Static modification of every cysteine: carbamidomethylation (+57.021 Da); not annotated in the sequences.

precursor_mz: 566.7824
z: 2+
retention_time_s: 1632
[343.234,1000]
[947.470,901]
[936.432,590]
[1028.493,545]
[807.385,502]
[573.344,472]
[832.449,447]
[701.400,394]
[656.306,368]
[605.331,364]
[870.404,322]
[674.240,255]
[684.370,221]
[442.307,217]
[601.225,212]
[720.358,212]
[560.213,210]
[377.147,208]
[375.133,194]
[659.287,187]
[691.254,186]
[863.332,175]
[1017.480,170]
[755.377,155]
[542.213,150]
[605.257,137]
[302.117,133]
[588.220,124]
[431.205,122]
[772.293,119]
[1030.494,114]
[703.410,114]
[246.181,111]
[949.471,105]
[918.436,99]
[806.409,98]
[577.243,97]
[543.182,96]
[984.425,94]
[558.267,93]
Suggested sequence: NADMQMVPVK, probability 99%
PTMs: none; Calculated monoisotopic mass: 1131.5417 Da; Error: +7.6 ppm; Backbone bonds with an ion: 7 of 9; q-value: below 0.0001; Neutral mass: 1131.550 Da; Residues whose order the peaks leave open: N1-A2, V9-K10
Assignments: 246.181 is y2 +VK, 343.234 is y3 +P, 442.307 is y4 +V, 573.344 is y5 +M, 701.400 is y6 +Q, 832.449 is y7 +M, 947.470 is y8 +D, 560.213 is b5, 691.254 is b6 +M, 684.370 is y6-NH3, 543.182 is b5-NH3, 558.267 is precursor-NH3++, 375.133 is internal DMQ
Probably mixed in: FNDVFNTM[+15.9949]K, charge 2, m/z 566.26; its peaks: 377.147 is b3, 656.306 is y5, 755.377 is y6, 870.404 is y7

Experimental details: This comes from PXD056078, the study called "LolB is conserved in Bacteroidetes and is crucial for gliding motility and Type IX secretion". Sample from Flavobacterium johnsoniae. Membranes pelleted by ultracentrifugation, inner membrane solubilized with N-lauroylsarcosine; FASP trypsin digestion; nanoElute2 60 min gradient, C18 25 cm column; timsTOF Pro PASEF; PEAKS label-free quantification. For digestion, trypsin was used. Measured on timsTOF Pro.